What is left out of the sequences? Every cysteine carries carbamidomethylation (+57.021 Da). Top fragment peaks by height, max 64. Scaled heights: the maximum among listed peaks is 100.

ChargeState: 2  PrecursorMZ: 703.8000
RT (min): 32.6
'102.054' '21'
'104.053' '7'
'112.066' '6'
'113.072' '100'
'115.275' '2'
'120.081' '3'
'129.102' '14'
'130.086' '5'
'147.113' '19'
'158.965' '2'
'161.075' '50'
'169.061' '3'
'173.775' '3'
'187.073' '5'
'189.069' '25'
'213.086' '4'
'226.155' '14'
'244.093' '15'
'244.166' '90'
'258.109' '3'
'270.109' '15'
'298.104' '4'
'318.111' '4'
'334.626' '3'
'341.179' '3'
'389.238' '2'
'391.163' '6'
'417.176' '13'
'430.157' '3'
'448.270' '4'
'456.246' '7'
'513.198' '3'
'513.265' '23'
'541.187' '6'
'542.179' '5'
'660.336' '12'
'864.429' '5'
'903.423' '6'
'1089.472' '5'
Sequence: GMEGENEFGPDPK
Confidence in the match: 0.99
Monoisotopic mass: 1405.5820 Da
Precursor error: +2.5 ppm
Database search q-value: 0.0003
Residues whose order the peaks leave open: G1-M2, G4-E5, N6-E7, P10-D11
Fragment ions: 102.054 [imm E], 104.053 [imm M], 120.081 [imm F], 129.102 [y1-H2O], 130.086 [y1-NH3], 147.113 [y1], 161.075 [a2], 169.061 [EG-H2O internal], 187.073 [EG internal], 189.069 [b2], 213.086 [PD internal], 226.155 [y2-H2O], 244.093 [EN internal], 244.166 [y2], 270.109 [GPD internal], 318.111 [b3], 341.179 [y3-H2O], 391.163 [NEF internal], 417.176 [FGPD internal], 430.157 [EGEN internal], 456.246 [y4], 513.265 [y5], 660.336 [y6], 903.423 [y8]

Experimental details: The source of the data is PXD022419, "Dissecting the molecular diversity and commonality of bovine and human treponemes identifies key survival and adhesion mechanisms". The sample: organism: Treponema pedis; material: cell pellet. The protein sample was treated with trypsin for digestion. Measured on Q Exactive.